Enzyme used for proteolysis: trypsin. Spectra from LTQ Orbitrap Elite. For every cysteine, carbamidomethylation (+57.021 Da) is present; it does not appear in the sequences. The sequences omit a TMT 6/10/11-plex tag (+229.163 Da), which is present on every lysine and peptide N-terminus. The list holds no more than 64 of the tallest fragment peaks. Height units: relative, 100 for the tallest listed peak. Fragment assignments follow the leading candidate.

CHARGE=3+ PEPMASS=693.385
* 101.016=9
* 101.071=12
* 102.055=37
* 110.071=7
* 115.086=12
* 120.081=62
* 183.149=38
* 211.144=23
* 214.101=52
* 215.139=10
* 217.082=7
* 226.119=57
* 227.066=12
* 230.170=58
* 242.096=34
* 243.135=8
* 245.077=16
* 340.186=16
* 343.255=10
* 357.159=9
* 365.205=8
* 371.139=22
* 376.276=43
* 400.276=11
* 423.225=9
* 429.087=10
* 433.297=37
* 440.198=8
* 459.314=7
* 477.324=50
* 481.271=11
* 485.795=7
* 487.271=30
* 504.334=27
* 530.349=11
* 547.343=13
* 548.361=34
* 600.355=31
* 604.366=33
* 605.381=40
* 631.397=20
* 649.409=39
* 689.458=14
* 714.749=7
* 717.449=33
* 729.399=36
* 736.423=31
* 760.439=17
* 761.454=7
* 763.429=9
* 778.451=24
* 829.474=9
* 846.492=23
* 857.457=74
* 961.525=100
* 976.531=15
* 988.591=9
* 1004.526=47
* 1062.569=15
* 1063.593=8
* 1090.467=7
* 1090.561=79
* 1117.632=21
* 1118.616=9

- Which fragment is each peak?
  376.28 [y1 +K] | 477.32 [y2 +T] | 548.36 [y3 +A] | 649.41 [y4 +T] | 778.45 [y5 +E] | 988.59 [y7 +PL] | 1117.63 [y8 +E] | 343.26 [b1 +L] | 400.28 [b2 +G] | 547.34 [b3 +F] | 604.37 [b4 +G] | 717.45 [b5 +L] | 846.49 [b6 +E] | 961.53 [b7 +D] | 1090.56 [b8 +E] | 459.31 [y2-H2O] | 530.35 [y3-H2O] | 631.40 [y4-H2O] | 760.44 [y5-H2O] | 485.80 [y7-H2O++] | 689.46 [a5] | 1062.57 [a8] | 183.15 [internal PL-CO] | 211.14 [internal PL] | 215.14 [internal LE-CO] | 217.08 [internal ED-CO] | 227.07 [internal ED-H2O] | 243.14 [internal LE] | 245.08 [internal ED] | 340.19 [internal EPL] | 102.06 [imm(E)] | 120.08 [imm(F)] | 230.17 [whole tag]

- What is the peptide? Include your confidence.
  LGFGLEDEPLETATK
Conf.: firm, 99%
Lower-ranked matches: -